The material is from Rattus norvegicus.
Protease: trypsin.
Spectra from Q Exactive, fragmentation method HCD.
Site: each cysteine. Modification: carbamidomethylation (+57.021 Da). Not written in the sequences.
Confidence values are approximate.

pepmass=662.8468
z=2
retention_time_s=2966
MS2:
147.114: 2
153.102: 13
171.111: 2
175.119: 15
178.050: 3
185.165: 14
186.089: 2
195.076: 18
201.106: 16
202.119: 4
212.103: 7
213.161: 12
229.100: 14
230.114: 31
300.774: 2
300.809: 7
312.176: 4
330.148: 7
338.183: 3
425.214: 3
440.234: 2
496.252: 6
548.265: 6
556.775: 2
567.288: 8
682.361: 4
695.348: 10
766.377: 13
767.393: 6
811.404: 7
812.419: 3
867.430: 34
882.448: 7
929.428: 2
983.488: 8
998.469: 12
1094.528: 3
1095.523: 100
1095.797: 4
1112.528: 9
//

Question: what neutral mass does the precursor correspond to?
Neutral mass: 1323.679 Da; formula: (m/z − 1.00728) × 2.

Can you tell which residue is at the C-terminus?
R, arginine.

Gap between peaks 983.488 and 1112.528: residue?
gap=129.040; residue=glutamate (E); residue mass=129.043

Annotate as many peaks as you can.
175.119  y1 +R
312.176  y2 +H
440.234  y3 +Q
682.361  y5 +EI
811.404  y6 +E
882.448  y7 +A
983.488  y8 +T
1112.528  y9 +E
556.775  y9 2+
213.161  b2 +VL
1094.528  y9-H2O
1095.523  y9-NH3
548.265  y9-NH3 2+
867.430  b8-H2O
567.288  b10-NH3 2+
185.165  a2

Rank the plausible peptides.
VLETAEEIQHR
P(correct): 99%
Alternatives: n/a

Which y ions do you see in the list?
y1, y2, y3, y5, y6, y7, y8 and y9.

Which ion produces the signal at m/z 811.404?
m/z 811.404 = y6; the last 6 residues (EEIQHR), charge 1+.

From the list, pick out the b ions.
b2.